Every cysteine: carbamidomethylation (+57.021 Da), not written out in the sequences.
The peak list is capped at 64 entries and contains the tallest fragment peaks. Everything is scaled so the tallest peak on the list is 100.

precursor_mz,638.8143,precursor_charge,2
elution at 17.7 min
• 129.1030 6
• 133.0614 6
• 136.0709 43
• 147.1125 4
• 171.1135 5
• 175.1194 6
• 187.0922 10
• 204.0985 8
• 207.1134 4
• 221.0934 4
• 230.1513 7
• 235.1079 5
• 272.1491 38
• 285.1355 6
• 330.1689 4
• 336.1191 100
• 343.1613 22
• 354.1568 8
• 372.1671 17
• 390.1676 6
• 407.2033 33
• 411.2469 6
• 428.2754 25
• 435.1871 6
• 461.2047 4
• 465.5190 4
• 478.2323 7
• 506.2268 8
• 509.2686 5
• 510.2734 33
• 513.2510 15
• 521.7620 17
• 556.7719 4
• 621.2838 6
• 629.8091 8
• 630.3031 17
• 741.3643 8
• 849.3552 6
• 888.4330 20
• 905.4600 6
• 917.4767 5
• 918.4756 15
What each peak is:
175.1194,y1
207.1134,a2
235.1079,b2
354.1568,b3-H2O
372.1671,b3
411.2469,y3-NH3
428.2754,y3
513.2510,y8-NH3++
521.7620,y8++
556.7719,y9-NH3++
629.8091,precursor-H2O++
630.3031,precursor-NH3++
741.3643,y6-NH3
849.3552,b7
888.4330,y7-NH3
905.4600,y7
Putative IDs:
* FSHFTNDRPR - probable, 90%
Calculated monoisotopic mass: 1275.6109 Da
Matched intensity: 30%
Bond coverage: 4 of 9
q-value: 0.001
Source protein: Membrane protein insertase YidC (yidC, Q576U0)
Position in protein: 303-312
Species: Brucella abortus
Neutral mass: 1275.614 Da

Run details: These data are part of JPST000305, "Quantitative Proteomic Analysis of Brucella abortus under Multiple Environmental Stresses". Taxon: Brucella abortus. Recorded for this sample: strain: 104-M; material: cells. Digestion: trypsin. Data acquired on Q Exactive.